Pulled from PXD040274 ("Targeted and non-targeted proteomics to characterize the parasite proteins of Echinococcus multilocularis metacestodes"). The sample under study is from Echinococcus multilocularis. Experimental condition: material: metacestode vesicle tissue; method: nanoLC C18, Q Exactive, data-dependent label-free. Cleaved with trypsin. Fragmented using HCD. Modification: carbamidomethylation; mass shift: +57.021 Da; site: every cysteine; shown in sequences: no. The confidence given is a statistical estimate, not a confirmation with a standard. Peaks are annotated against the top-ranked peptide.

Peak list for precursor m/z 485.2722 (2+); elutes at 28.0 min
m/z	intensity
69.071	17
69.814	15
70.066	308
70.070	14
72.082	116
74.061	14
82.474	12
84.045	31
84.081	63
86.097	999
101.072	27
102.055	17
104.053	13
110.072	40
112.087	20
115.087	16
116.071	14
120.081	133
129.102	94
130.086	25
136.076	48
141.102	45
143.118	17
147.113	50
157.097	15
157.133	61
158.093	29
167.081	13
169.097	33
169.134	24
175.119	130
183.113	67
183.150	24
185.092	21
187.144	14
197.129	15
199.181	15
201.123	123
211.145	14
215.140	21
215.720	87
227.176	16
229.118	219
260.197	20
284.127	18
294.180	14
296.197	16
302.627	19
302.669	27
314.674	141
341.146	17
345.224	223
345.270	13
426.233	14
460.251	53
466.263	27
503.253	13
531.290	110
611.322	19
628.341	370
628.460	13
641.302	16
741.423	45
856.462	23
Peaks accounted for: 175.12 (y1) | 345.22 (y3) | 460.25 (y4) | 531.29 (y5) | 628.34 (y6) | 314.67 (y6^2+) | 741.42 (y7) | 229.12 (b2) | 158.09 (y1-NH3) | 201.12 (a2) | 141.10 (internal PA-CO) | 169.10 (internal PA) | 183.15 (internal LP-CO) | 211.15 (internal LP) | 341.15 (internal PADG) | 70.07 (P immonium) | 86.10 (L/I immonium) | 112.09 (R-NH3 immonium)
Putative peptide: LDLPADGIR
Posterior probability: 0.99
PTMs: none | Chemical formula: C42H72N12O14 | Monoisotopic mass: 968.5291 Da | Cleavages seen: 6 of 8 | Species: Echinococcus multilocularis | Observed mass: 968.530 Da